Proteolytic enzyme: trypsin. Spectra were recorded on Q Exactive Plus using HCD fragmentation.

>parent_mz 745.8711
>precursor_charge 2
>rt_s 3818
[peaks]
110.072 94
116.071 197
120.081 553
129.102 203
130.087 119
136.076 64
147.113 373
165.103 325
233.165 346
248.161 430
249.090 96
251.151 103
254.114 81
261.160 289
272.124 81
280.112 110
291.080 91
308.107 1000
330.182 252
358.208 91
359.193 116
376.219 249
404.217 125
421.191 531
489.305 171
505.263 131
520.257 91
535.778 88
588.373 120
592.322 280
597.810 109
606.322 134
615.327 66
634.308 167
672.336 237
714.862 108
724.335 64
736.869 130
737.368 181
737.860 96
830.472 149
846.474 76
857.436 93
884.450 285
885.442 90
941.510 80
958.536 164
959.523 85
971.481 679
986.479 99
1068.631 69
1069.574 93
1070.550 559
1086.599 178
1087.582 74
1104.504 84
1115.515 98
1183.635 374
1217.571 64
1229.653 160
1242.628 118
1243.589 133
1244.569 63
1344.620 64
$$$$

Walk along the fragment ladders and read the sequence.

At charge 2+, a precursor m/z of 745.8711 gives a neutral mass of 1489.728 Da.

y series | from C-terminus | start H2O + H+ (19.018):
y1 147.113: +128.095 = K
y2 248.161: +101.048 = T
y3 376.219: +128.058 = Q
y4 505.263: +129.044 = E
y5 634.308: +129.045 = E
y7 884.450: +250.142 = a gap (could be H + L/I, in either order)
y8 971.481: +87.031 = S
y9 1070.550: +99.069 = V
y10 1183.635: +113.085 = L/I
MH+ minus the last y ion: 307.10 = a gap (could be C(+57.02) + F, in either order)

The b ladder begins at 1.007 (a proton) and is read from the N-terminus:
b2 308.107: +307.100 = a gap (could be C(+57.02) + F, in either order)
b3 421.191: +113.084 = L/I
b4 520.257: +99.066 = V
b ion 857.436: +337.179 = residues not identified by this step
b ion 986.479: +129.043 = E
b ion 1115.515: +129.036 = E
b ion 1243.589: +128.074 = Q
b ion 1344.620: +101.031 = T
From the final b ion to the full peptide (MH+, water subtracted): 128.10 = K

The steps fix (307.100 Da)LVS(250.142 Da)EEQTK, where a mass stands for residues that they leave open. Read L as L or I.

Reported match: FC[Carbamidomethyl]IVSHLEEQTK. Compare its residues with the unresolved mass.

307.100 Da is FC[Carbamidomethyl], whose residues add up to 307.099.
250.142 Da is HL, whose residues add up to 250.143.
The whole peptide comes to 1489.724 Da, against 1489.728 measured.

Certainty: confident, 99%
Matched peaks:
mz,ion
308.107,b2
971.481,y8
1070.550,y9
120.081,immonium F
421.191,b3
248.161,y2
1183.635,y10
147.113,y1
884.450,y7
592.322,y10(2+)
376.219,y3
672.336,y11(2+)
129.102,y1-H2O
737.368,prec-H2O(2+)+i
634.308,y5
1243.589,b10
505.263,y4
736.869,prec-H2O(2+)
130.087,y1-NH3
359.193,y3-NH3
280.112,a2
251.151,int HL
986.479,b8
1115.515,b9
110.072,immonium H
857.436,b7
358.208,y3-H2O
520.257,b4
535.778,y9(2+)
1344.620,b11